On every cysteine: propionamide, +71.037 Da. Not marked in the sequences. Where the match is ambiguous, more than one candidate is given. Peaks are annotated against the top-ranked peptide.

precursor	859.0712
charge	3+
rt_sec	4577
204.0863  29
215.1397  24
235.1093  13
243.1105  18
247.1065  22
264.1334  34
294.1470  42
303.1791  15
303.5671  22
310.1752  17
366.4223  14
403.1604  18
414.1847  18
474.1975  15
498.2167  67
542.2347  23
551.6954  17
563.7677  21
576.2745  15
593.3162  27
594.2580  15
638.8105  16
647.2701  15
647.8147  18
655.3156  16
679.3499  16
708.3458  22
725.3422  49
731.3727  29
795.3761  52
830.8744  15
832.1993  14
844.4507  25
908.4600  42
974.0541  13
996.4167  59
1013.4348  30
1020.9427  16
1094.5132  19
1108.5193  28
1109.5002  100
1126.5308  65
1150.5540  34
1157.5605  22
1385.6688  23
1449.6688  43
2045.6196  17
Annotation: 294.1470 (y2 +M(ox)K) | 593.3162 (y4 +WL) | 708.3458 (y5 +D) | 795.3761 (y6 +S) | 908.4600 (y7 +L) | 1150.5540 (y9 +NQ) | 1449.6688 (y12 +PAM) | 725.3422 (y12 2+) | 1013.4348 (b9) | 1126.5308 (b10 +I) | 563.7677 (b10 2+) | 647.8147 (b12 2+ +PA) | 576.2745 (y4-NH3) | 731.3727 (y6-CH4SO) | 830.8744 (y14-NH3 2+) | 403.1604 (b3-NH3) | 474.1975 (b4-NH3) | 996.4167 (b9-NH3) | 498.2167 (b9-H2O 2+) | 1108.5193 (b10-H2O) | 1109.5002 (b10-NH3) | 638.8105 (b12-H2O 2+) | 264.1334 (a2) | 243.1105 (internal-NQ) | 414.1847 (internal-PAMN)
Interpretation: QYQAAAHQDIPAMNQLSDWLM(ox)K, probability 0.90
Elemental formula: C112H171N31O35S2; Calculated mass: 2574.1995 Da; Cleavages seen: 9 of 21; Organism: Bos taurus; Residues whose order the peaks leave open: Q1-D9, P11-A12, N14-Q15, W19-L20, M21-K22

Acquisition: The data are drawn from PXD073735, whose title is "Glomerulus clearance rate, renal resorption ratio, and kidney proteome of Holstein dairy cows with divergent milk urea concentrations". Organism(s): Bos taurus. Recorded for this sample: strain: German Holstein; material: kidney cortex and medulla; medium: total mixed ration, 15% crude protein. The digestion used trypsin. Measured on Q Exactive HF.